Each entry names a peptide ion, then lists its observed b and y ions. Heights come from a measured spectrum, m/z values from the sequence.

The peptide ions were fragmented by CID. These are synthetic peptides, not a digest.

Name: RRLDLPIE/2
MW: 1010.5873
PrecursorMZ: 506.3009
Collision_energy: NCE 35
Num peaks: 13
261.14 7 y2
271.16 47 b4++
313.21 11 b2
327.71 12 b5++
358.20 28 y3
376.23 23 b6++
426.29 4 b3
428.25 3 y7++
432.77 35 b7++
471.28 100 y4
541.32 77 b4
654.40 15 b5
855.49 1 y7

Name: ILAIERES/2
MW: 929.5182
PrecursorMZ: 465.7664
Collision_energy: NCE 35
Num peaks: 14
227.18 38 b2
298.21 15 b3
352.68 2 y6++
391.19 5 y3
409.22 2 y7++
411.30 8 b4
413.25 10 b7++
520.24 22 y4
540.34 2 b5
633.32 21 y5
696.44 2 b6
704.36 100 y6
817.44 5 y7
825.48 2 b7

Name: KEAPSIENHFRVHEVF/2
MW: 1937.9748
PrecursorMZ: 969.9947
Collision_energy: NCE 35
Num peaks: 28
329.18 1 b3
513.27 1 b5
531.26 7 y4
626.35 3 b6
630.32 4 y5
713.86 2 y11++
755.39 9 b7
757.38 2 y12++
773.40 29 b13++
786.43 13 y6
805.91 36 y13++
837.92 55 b14++
841.43 53 y14++
869.44 7 b8
887.46 100 b15++
905.95 21 y15++
933.49 16 y7
1006.50 6 b9
1070.55 9 y8
1153.56 6 b10
1184.60 19 y9
1309.66 6 b11
1313.64 11 y10
1408.73 10 b12
1426.72 3 y11
1513.75 2 y12
1610.81 11 y13
1681.84 2 y14

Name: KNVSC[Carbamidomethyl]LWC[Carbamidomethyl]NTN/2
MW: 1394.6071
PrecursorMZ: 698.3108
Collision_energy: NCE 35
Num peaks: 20
234.11 4 y2
243.15 2 b2
342.21 11 b3
348.15 8 y3
429.25 9 b4
444.72 2 b7++
508.18 47 y4
581.76 4 b9++
589.28 17 b5
632.28 96 b10++
702.36 6 b6
807.35 15 y6
888.44 100 b7
967.38 13 y7
1048.47 31 b8
1054.41 16 y8
1153.48 11 y9
1162.51 15 b9
1263.56 5 b10
1267.52 2 y10

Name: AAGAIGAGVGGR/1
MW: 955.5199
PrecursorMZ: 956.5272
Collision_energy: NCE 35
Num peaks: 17
271.14 5 b4
289.16 6 y3
384.22 9 b5
388.23 12 y4
441.25 20 b6
445.25 33 y5
512.28 18 b7
516.29 29 y6
569.30 27 b8
573.31 54 y7
668.37 30 b9
686.39 41 y8
725.39 9 b10
757.43 32 y9
782.42 13 b11
814.45 100 y10
885.49 23 y11

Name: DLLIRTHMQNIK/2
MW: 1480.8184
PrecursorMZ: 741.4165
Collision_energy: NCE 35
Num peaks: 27
229.12 3 b2
260.20 4 y2
342.20 7 b3
356.72 4 b6++
374.24 10 y3
425.25 3 b7++
455.29 1 b4
490.77 4 b8++
502.30 6 y4
514.28 2 y8++
554.80 26 b9++
570.82 6 y9++
611.39 100 b5
627.36 12 y10++
633.34 13 y5
668.36 88 b11++
683.90 92 y11++
712.44 8 b6
770.40 6 y6
849.49 28 b7
871.45 9 y7
980.53 27 b8
1027.55 9 y8
1108.59 17 b9
1140.63 4 y9
1222.64 9 b10
1335.72 5 b11

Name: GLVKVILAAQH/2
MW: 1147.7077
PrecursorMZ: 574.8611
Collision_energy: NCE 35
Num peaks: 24
171.11 1 b2
249.18 7 b5++
270.18 11 b3
284.14 8 y2
326.69 2 y6++
355.17 27 y3
376.23 1 y7++
398.28 13 b4
426.21 50 y4
433.30 3 b9++
440.27 44 y8++
489.81 23 y9++
497.34 63 b5
539.29 68 y5
546.35 17 y10++
610.43 41 b6
652.38 100 y6
723.51 46 b7
751.45 91 y7
794.55 43 b8
865.59 34 b9
879.54 28 y8
978.61 5 y9
993.65 77 b10

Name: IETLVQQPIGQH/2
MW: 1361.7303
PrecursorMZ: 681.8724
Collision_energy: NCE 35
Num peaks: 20
243.13 6 b2
341.16 14 y3
344.18 11 b3
454.24 11 y4
457.27 9 b4
510.29 5 y9++
551.29 100 y5
556.33 33 b5
560.81 46 y10++
625.33 4 y11++
684.39 1 b6
807.41 55 y7
812.45 45 b7
906.48 38 y8
909.50 4 b8
1019.56 9 y9
1022.59 18 b9
1079.61 2 b10
1120.61 14 y10
1207.67 3 b11

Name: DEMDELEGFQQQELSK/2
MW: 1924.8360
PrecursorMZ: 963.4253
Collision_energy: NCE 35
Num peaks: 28
347.23 6 y3
376.12 4 b3
476.27 9 y4
491.14 4 b4
604.33 11 y5
620.19 8 b5
718.36 3 y12++
732.39 54 y6
733.27 25 b6
775.87 2 y13++
841.39 10 y14++
860.45 44 y7
862.31 36 b7
905.91 2 y15++
919.33 9 b8
1007.52 17 y8
1064.54 100 y9
1066.40 28 b9
1193.58 43 y10
1194.46 31 b10
1306.66 17 y11
1322.52 11 b11
1435.71 6 y12
1450.58 9 b12
1550.73 3 y13
1579.62 9 b13
1692.71 14 b14
1779.74 6 b15

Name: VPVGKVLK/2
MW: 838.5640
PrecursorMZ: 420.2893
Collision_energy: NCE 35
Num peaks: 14
147.11 1 y1
197.13 6 b2
260.20 1 y2
296.20 2 b3
322.23 7 y6++
347.24 2 b7++
353.22 5 b4
359.27 1 y3
370.76 100 y7++
544.38 6 y5
580.38 2 b6
643.45 16 y6
693.47 5 b7
740.50 7 y7

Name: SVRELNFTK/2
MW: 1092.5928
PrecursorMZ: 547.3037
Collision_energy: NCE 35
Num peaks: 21
187.11 9 b2
248.16 50 y2
293.17 2 b5++
311.68 2 y5++
343.21 12 b3
350.19 3 b6++
376.20 3 y6++
395.23 24 y3
423.73 16 b7++
454.25 17 y7++
472.25 28 b4
474.25 22 b8++
503.79 9 y8++
509.27 41 y4
585.34 33 b5
622.36 24 y5
699.38 69 b6
751.40 17 y6
846.45 98 b7
907.50 7 y7
947.49 100 b8